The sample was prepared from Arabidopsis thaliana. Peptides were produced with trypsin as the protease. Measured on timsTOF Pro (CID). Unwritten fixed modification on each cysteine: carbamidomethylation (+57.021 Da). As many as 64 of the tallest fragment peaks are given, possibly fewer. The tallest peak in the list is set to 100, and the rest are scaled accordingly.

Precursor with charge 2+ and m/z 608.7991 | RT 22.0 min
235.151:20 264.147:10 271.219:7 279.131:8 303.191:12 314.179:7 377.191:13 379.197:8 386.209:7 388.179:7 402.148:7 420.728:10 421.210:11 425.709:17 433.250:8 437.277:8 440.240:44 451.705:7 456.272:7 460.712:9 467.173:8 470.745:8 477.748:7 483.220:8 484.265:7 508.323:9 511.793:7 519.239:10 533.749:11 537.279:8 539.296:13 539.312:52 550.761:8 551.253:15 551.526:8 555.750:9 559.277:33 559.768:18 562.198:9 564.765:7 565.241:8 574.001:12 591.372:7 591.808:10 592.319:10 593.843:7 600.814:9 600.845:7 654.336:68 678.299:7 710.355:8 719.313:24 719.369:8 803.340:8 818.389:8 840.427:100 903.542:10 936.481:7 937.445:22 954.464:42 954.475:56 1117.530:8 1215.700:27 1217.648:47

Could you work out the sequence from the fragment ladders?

The precursor at m/z 608.7991, charge 2+, has a neutral mass of 1215.584 Da.

With water plus a proton (19.018) as the starting point, the y ladder from the C-terminus reads:
y(n) 440.240: +421.222 = a stretch that the mass alone does not identify
y(n) 539.312: +99.072 = V
y(n) 654.336: +115.024 = D
y(n) 840.427: +186.091 = W
y(n) 954.464: +114.037 = N
y(n) 1117.530: +163.066 = Y
How far from the last y ion to MH+? 99.06 = V

Stepping through the b ions from the N-terminus, beginning from a proton (1.007):
b(n) 377.191: +376.184 = a stretch that the mass alone does not identify
b(n) 678.299: +301.108 = a gap that fits D + W (order open)

Sequence with mass gaps: VYNWDV[421.222].

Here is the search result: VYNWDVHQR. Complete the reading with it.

421.222 = HQR (calculated 421.219)
Calculated mass 1215.579 Da; observed 1215.584 Da.

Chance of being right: 99%
Assigned peaks:
ion	m/z
y6	840.427
y5	654.336
y4	539.312
y3	440.240
y7	954.464
y8++	559.277
y7-NH3	937.445
a2	235.151
b3	377.191
y8-NH3++	550.761
y8	1117.530
b5	678.299